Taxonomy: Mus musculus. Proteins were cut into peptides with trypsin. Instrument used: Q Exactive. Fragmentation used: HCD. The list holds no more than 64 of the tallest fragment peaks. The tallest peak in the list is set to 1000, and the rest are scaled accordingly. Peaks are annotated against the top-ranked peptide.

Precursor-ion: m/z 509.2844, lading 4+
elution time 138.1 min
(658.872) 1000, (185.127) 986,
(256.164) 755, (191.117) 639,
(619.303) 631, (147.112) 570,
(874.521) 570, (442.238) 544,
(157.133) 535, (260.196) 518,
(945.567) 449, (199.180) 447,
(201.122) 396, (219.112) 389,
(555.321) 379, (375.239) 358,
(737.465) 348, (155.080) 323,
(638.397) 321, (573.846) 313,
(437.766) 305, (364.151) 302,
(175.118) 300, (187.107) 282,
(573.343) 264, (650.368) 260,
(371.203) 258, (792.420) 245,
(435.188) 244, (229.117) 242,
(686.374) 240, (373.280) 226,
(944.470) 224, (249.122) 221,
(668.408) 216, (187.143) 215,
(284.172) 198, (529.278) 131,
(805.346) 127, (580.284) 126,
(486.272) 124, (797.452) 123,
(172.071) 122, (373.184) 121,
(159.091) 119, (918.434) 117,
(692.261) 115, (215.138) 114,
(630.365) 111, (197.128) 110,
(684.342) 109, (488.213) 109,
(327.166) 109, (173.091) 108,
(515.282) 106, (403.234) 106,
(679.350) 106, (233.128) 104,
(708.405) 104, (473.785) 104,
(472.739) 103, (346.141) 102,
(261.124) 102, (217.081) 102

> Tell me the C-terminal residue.
K (lysine).

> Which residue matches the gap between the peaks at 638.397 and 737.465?
The gap equals 99.068 and corresponds to valine (V), which has a residue mass of 99.068.

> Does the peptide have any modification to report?
None.

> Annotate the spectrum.
y1 147.11, a2 157.13, GN internal 172.07, b2 185.13, y3^2+ 187.14, AF-CO internal 191.12, SL internal 201.12, TD internal 217.08, AF internal 219.11, FT internal 249.12, b3 256.16, y2 260.20, FTD-H2O internal 346.14, FTD internal 364.15, y3 373.28, a4 375.24, b4 403.23, AFTD internal 435.19, y7^2+ 437.77, b5-H2O 486.27, y10^2+ 573.34, y10^2+ M+1 573.85, b6 619.30, y11^2+ 630.37, y5 638.40, y12^2+ 658.87, y13^2+ 708.41, y6 737.47, y7 874.52, y8 945.57

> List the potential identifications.
IAAFTDVGNSLAHVQHLLK 0.99

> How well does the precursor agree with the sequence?
Theory gives m/z 509.2837; the error is then +1.3 ppm.

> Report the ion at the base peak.
The peak at m/z 658.872 comes from y12^2+, that is, the last 12 residues (GNSLAHVQHLLK), charge 2+.